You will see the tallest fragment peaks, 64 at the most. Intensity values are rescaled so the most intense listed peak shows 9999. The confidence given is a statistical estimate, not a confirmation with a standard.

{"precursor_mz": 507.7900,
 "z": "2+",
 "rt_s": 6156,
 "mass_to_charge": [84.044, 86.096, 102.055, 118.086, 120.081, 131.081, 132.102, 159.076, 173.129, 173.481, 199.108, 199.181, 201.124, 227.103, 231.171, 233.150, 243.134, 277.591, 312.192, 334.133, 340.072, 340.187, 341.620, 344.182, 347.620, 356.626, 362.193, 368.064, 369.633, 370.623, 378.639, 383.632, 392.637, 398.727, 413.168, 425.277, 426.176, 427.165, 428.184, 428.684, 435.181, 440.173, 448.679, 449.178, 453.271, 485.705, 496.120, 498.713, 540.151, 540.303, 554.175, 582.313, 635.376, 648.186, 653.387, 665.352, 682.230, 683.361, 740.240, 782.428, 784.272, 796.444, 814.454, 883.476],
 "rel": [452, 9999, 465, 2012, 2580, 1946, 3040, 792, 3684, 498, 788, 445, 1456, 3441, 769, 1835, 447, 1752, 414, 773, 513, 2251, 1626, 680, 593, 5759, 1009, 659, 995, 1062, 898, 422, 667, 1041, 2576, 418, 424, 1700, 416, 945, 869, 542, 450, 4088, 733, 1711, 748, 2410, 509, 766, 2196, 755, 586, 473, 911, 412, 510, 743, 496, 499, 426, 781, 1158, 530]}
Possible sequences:
  SLPEIIETL (secure)
Elemental formula: C46H79N9O16 | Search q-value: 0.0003 | From protein: Zinc finger MYM-type protein 1 (ZMYM1, Q5SVZ6) | Position in protein: 822-830 | Measured neutral mass: 1013.565 Da | Stretches of unproven order: S1-L2, P3-I5
Annotated peaks:
84.044,immonium E-H2O
86.096,immonium L/I
102.055,immonium E
132.102,y1
173.129,a2
201.124,b2
233.150,y2
340.187,internal LPE
344.182,y3-H2O
362.193,y3
453.271,internal LPEI
540.303,b5
582.313,internal PEIIE
635.376,b6-H2O
653.387,b6
683.361,internal PEIIET
782.428,b7
796.444,y7-H2O
814.454,y7
883.476,b8

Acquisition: This one is from Homo sapiens. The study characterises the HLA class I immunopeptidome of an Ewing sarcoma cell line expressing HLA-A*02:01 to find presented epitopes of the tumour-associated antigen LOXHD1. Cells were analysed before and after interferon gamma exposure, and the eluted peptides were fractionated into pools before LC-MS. Sample details: run type: fraction series; strain: SK-N-MC expressing HLA-A*02:01; material: cells; health: Ewing sarcoma; treatment: interferon gamma; dose: 100 IU/mL; time: 24 h; extract: HLA class I peptides (bb7.2 immunoprecipitation); fraction: 4. The peptides were not produced by a protease digestion step. Instrument and fragmentation method: Orbitrap Fusion, HCD.